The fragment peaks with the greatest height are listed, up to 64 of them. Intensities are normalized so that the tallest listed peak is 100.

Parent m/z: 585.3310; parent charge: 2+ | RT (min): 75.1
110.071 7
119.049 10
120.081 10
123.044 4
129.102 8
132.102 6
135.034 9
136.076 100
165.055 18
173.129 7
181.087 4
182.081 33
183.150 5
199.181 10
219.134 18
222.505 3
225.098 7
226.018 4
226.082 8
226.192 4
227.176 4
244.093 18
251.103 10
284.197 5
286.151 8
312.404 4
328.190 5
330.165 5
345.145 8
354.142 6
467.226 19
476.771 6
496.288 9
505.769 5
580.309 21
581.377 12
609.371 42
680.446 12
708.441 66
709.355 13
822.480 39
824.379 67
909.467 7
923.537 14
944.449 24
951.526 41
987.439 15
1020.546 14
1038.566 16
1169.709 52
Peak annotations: 132.102 y1, 219.134 y2, 286.151 b2, 496.288 b4, 609.371 b5, 708.441 b6, 822.480 b7, 951.526 b8, 1038.566 b9, 330.165 y3-H2O, 1020.546 b9-H2O, 581.377 a5, 680.446 a6, 923.537 a8
Sequences that fit:
- REPLLVNESL: 99%
Elemental formula: C51H88N14O17; Share of listed intensity explained: 36%; Bond coverage: 7 of 9; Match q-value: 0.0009; Species: Homo sapiens; Precursor neutral mass: 1168.647 Da; Residues whose order the peaks leave open: R1-E2, P3-L4
Likely also present: HSELLEDYY/2 at m/z 584.76, with 182.081 y1, 225.098 b2, 345.145 y2, 354.142 b3, 467.226 b4, 580.309 b5, 709.355 b6, 824.379 b7, 987.439 b8

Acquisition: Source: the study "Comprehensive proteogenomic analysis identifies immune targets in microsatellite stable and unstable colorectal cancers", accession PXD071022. Species sampled: Homo sapiens. The peptides went into the measurement without being digested by a protease. Acquisition instrument: Orbitrap Ascend.